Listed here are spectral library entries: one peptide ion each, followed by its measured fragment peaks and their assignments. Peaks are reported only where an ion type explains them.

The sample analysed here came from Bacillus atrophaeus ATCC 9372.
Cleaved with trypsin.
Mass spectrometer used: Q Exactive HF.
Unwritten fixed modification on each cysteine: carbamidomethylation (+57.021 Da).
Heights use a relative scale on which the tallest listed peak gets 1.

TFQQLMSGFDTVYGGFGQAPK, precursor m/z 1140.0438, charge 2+
214.154:0.050 QL-28 internal;
221.128:0.321 a2;
226.155:0.097 y2-18;
242.149:0.091 QL internal;
244.165:0.510 y2;
249.123:0.153 b2;
257.124:0.503 QQ internal;
276.131:0.144 FQ internal;
315.202:0.265 y3;
359.171:0.094 b3-18;
370.206:0.146 QQL internal;
377.181:0.307 b3;
404.192:0.140 FQQ internal;
487.230:0.071 b4-18;
488.210:0.083 b4-17;
500.283:0.339 y5;
505.239:0.397 b4;
590.327:0.102 a5;
600.315:0.176 b5-18;
601.300:0.181 b5-17;
618.324:0.416 b5;
647.347:0.095 y6;
687.344:0.057 y7-17;
704.371:0.229 y7;
731.351:0.087 b6-18;
744.363:0.086 y8-17;
749.362:0.102 b6;
761.395:0.763 y8;
924.454:0.973 y9;
1007.477:0.089 y19-17(2+);
1023.522:0.263 y10;
1124.576:0.393 y11;
1239.599:0.425 y12;
1386.665:0.246 y13;
1443.681:0.611 y14;
1530.721:1.000 y15;
1644.747:0.064 y16-17;
1661.756:0.643 y16;
1774.853:0.266 y17;
1885.874:0.050 y18-17
Chance of being right: 0.99

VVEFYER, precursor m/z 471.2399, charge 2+
72.081:1.000 V immonium;
84.045:0.040 E-18 immonium;
112.087:0.020 R-17 immonium;
120.080:0.051 F immonium;
136.076:0.140 Y immonium;
158.092:0.029 y1-17;
171.149:0.790 a2;
175.119:0.199 y1;
199.144:0.253 b2;
201.122:0.030 VE-28 internal;
229.118:0.043 VE internal;
287.134:0.042 y2-17;
293.114:0.028 YE internal;
304.160:0.033 y2;
328.184:0.029 b3;
450.198:0.029 y3-17;
467.225:0.097 y3;
614.291:0.229 y4;
725.326:0.078 y5-18;
743.335:0.452 y5;
842.408:0.056 y6
Chance of being right: 0.99